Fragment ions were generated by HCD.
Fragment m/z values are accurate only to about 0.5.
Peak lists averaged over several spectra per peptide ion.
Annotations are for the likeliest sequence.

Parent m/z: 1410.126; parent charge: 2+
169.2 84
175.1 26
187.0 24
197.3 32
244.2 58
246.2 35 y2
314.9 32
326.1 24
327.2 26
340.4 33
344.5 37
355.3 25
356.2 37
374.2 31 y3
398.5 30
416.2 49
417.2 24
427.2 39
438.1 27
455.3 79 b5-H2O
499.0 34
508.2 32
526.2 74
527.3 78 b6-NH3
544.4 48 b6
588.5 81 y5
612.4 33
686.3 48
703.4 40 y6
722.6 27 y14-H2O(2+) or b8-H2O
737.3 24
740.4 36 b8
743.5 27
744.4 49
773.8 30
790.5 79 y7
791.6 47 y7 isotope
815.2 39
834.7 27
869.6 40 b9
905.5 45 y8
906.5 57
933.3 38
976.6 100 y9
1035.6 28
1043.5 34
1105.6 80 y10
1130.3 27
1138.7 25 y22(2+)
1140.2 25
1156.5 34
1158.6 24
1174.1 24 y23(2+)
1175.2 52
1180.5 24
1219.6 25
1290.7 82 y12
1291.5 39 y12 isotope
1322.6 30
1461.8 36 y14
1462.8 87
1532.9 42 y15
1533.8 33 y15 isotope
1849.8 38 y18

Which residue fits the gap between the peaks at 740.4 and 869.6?
Here the gap is 129.2, a match for glutamate (E) with its residue mass of 129.0.

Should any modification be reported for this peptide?
No reportable modification.

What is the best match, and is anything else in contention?
1) GATQDAPVETSDDAGNGQEADSDTLQVK - confident, 99%